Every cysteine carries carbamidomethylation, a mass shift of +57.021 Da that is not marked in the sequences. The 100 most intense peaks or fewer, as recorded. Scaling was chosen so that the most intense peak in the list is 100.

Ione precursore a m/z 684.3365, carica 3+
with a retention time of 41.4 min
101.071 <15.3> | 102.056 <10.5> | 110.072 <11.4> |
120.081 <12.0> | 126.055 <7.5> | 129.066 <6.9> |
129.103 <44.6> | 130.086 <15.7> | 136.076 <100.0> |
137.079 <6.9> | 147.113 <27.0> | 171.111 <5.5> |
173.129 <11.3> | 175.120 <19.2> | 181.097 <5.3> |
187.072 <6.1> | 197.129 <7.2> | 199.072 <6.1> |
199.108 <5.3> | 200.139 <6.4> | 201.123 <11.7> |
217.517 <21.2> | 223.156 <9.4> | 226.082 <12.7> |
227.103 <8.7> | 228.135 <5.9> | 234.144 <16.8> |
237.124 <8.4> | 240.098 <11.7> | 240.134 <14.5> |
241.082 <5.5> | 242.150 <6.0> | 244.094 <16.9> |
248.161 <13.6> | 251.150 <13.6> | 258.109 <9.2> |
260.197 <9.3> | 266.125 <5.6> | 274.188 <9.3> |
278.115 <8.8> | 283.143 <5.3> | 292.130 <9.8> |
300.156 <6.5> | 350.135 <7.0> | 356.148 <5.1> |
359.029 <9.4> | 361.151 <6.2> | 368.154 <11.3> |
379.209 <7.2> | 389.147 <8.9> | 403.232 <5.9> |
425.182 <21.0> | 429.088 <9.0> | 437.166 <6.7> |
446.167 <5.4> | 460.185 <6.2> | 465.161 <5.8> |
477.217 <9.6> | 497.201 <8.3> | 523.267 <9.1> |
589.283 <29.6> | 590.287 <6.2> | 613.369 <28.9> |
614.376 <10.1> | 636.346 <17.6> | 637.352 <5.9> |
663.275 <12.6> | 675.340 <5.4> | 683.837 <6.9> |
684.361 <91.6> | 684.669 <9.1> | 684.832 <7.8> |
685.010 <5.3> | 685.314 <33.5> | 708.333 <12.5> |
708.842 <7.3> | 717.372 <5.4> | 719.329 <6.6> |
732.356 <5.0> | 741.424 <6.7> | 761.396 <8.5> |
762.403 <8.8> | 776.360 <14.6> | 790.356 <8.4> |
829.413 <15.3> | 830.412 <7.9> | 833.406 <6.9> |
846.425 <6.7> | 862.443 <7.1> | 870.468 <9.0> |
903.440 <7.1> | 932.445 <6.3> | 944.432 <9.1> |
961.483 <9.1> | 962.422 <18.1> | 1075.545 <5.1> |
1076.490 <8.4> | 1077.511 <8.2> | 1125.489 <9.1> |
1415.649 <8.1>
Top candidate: GSIQHLPELDDEKPEESK (99%)
Intensity explained: 24%
Cleavages seen: 10 of 17
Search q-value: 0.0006
From protein: Fetuin-B (Fetub, Q9QXC1)
Protein positions: 305-322
Neutral mass: 2049.988 Da
Fragment ions:
immonium Q	101.071
immonium E	102.056
immonium H	110.072
y1-H2O	129.103
y1-NH3	130.086
y1	147.113
y2	234.144
b3-H2O	240.134
b5	523.267
y5	589.283
y5 13C	590.287
b6	636.346
b6 13C	637.352
y12^2	708.333
y6	717.372
y14^2	833.406
y7	846.425
b8	862.443
y8-NH3	944.432
y9	1076.490
y12	1415.649

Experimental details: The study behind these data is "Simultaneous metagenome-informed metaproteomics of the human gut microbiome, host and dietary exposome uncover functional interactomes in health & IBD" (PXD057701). The study covers Homo sapiens and Mus musculus. Proteins were subjected to digestion with trypsin. Fragmented using HCD.